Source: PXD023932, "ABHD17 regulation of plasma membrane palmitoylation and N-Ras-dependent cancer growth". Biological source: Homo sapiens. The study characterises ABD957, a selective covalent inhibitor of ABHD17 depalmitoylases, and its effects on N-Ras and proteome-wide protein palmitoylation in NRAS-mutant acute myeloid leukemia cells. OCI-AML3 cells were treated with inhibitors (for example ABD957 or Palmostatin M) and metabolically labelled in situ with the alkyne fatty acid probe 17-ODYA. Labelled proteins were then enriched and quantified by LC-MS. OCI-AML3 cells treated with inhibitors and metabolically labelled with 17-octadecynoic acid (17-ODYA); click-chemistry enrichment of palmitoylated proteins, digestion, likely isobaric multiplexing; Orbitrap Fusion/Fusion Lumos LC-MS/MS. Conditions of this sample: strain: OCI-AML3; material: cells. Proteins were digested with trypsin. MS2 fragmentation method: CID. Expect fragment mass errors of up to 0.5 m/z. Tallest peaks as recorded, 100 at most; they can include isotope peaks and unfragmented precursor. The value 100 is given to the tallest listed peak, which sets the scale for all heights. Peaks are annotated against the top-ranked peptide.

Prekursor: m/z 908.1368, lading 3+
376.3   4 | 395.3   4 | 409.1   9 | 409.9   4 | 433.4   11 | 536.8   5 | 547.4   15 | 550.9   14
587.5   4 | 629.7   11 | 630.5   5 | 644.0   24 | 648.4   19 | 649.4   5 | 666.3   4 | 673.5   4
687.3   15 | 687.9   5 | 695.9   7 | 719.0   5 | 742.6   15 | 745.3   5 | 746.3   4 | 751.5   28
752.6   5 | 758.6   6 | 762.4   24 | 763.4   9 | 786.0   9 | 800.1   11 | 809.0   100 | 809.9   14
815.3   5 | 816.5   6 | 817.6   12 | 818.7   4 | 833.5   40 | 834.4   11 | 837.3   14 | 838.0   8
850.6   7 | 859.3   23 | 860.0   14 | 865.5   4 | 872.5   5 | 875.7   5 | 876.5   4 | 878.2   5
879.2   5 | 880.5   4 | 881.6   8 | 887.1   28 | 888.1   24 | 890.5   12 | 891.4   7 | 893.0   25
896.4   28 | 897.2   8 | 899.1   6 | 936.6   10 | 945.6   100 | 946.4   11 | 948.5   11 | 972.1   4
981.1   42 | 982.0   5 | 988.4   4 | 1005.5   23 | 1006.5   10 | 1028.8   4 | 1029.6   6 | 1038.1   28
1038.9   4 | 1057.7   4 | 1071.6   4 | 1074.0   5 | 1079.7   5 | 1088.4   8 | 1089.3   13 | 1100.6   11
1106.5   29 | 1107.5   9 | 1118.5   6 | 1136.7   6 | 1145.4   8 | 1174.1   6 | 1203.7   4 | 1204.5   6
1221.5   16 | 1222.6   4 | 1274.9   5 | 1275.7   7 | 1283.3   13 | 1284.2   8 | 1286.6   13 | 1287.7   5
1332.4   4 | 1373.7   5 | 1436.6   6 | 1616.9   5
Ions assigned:
| m/z | ion |
|---|---|
| 376.3 | y1 +K(+229.16) |
| 433.4 | y2 +G |
| 547.4 | y3 +N |
| 648.4 | y4 +T |
| 762.4 | y5 +N |
| 833.5 | y6 +A |
| 948.5 | y7 +D |
| 1005.5 | y8 +G |
| 1106.5 | y9 +T |
| 1221.5 | y10 +D |
| 1436.6 | y12 +SQ |
| 719.0 | y12(2+) |
| 587.5 | b1 +(+229.16)-K(+229.16) |
| 817.6 | b3 +TE |
| 1029.6 | b5 +PS(+27.99) |
| 1100.6 | b6 +A |
| 550.9 | b6(2+) |
| 1286.6 | b7 +W |
| 644.0 | b7(2+) |
| 1373.7 | b8 +S |
| 751.5 | b9(2+) +Q |
| 1616.9 | b10 +D |
| 809.0 | b10(2+) |
| 859.3 | b11(2+) +T |
| 945.6 | b13(2+) +GD |
| 981.1 | b14(2+) +A |
| 1038.1 | b15(2+) +N |
| 1088.4 | b16(2+) +T |
| 1145.4 | b17(2+) +N |
| 1174.1 | b18(2+) +G |
| 745.3 | y5-NH3 |
| 816.5 | y6-NH3 |
| 988.4 | y8-NH3 |
| 742.6 | b9-H2O(2+) |
| 800.1 | b10-H2O(2+) |
| 936.6 | b13-H2O(2+) |
| 649.4 | y4 isotope |
| 763.4 | y5 isotope |
| 818.7 | b3 isotope |
| 834.4 | y6 isotope |
| 1006.5 | y8 isotope |
| 1107.5 | y9 isotope |
| 1222.6 | y10 isotope |
| 1287.7 | b7 isotope |
Putative peptide: (+229.16)-K(+229.16)TEPS(+27.99)AWSQDTGDANTNGK(+229.16)
Assignment confidence: 80%
Other contenders: (+229.16)-K(+229.16)T(+27.99)EPSAWSQDTGDANTNGK(+229.16) [5%]
Protein match: Protein LYRIC (MTDH, Q86UE4)
Position in protein: 316-334
Species: Homo sapiens